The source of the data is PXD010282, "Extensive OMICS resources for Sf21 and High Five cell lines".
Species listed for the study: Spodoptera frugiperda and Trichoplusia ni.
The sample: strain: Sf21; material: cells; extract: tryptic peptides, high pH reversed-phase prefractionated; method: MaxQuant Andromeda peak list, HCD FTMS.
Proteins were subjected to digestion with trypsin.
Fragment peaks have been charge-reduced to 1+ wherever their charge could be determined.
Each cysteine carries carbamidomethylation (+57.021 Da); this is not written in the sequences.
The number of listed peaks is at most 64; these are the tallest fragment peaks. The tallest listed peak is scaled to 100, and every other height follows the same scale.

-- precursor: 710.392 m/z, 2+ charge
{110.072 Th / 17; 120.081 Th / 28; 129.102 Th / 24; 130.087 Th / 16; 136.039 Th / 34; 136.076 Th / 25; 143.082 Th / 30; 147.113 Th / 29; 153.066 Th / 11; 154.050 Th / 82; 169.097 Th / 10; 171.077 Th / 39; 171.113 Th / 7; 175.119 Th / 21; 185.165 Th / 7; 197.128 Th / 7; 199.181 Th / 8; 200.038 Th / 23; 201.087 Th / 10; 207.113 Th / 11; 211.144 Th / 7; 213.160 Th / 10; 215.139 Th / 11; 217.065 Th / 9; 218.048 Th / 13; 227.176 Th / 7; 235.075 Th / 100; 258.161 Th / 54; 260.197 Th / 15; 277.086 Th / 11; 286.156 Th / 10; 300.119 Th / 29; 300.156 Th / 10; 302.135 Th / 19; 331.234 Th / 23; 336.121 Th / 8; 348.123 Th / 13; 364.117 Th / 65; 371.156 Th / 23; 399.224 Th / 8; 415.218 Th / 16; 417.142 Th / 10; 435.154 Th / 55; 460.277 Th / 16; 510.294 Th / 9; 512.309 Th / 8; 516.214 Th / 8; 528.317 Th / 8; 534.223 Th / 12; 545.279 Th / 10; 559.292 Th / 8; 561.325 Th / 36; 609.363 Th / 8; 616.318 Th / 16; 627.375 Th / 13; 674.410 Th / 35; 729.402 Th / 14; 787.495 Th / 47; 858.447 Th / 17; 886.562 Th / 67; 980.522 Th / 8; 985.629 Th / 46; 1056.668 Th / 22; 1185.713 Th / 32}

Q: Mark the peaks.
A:
- 147.113: y1 +K
- 260.197: y2 +L
- 331.234: y3 +A
- 460.277: y4 +E
- 561.325: y5 +T
- 674.410: y6 +L
- 787.495: y7 +L
- 886.562: y8 +V
- 985.629: y9 +V
- 1056.668: y10 +A
- 1185.713: y11 +E
- 235.075: b2 +SM[Oxidation]
- 364.117: b3 +E
- 435.154: b4 +A
- 534.223: b5 +V
- 129.102: y1-18
- 130.087: y1-17
- 171.077: b2-64
- 217.065: b2-18
- 300.119: b3-64
- 371.156: b4-64
- 417.142: b4-18
- 516.214: b5-18
- 336.121: a3
- 171.113: internal-AV
- 185.165: internal-VL-28
- 197.128: internal-LT-18
- 199.181: internal-LL-28
- 201.087: internal-EA
- 213.160: internal-VL
- 215.139: internal-LT
- 227.176: internal-LL
- 277.086: internal-M[Oxidation]E
- 300.156: internal-EAV
- 302.135: internal-TEA
- 348.123: internal-M[Oxidation]EA
- 399.224: internal-EAVV
- 415.218: internal-LTEA

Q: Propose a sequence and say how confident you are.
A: SM[Oxidation]EAVVLLTEALK
Confidence: 0.99

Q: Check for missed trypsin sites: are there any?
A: None were missed.

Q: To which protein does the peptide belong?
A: von Willebrand factor A domain-containing protein 8 (LOC118268963, A0A9R0EYY8, Spodoptera frugiperda), residues 1226 to 1238 (not unique: other genes encoding it, 2).

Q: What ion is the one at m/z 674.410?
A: What appears at m/z 674.410 is y6, namely the last 6 residues (LTEALK), charge 1+.